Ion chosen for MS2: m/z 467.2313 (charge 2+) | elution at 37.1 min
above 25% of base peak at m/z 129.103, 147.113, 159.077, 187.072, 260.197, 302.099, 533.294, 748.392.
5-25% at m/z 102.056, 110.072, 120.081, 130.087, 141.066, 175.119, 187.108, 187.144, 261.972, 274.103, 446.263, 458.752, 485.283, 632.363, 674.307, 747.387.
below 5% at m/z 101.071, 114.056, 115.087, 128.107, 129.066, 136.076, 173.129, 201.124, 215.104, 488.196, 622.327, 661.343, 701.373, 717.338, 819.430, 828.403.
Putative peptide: DADVSGELK, firm
Modifications: none; Formula: C38H64N10O17; Theoretical neutral mass: 932.4451 Da; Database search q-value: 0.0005; Neutral mass: 932.448 Da
Peak annotations: 147.113: y(1); 260.197: y(2); 446.263: y(4); 533.294: y(5); 632.363: y(6); 747.387: y(7); 187.072: b(2); 302.099: b(3); 488.196: b(5); 129.103: y(1)-H2O; 130.087: y(1)-NH3; 159.077: a(2); 274.103: a(3); 187.108: internal VS; 215.104: internal DV; 102.056: immonium E

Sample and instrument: This sample is of Drosophila melanogaster origin. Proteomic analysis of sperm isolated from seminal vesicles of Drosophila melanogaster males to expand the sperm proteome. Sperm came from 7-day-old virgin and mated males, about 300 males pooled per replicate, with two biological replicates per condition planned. Sample conditions: strain: w1118; material: sperm from seminal vesicles; time: 7 days old; medium: cornmeal medium. Enzyme: trypsin. The mass spectrometer used for acquisition was Q Exactive.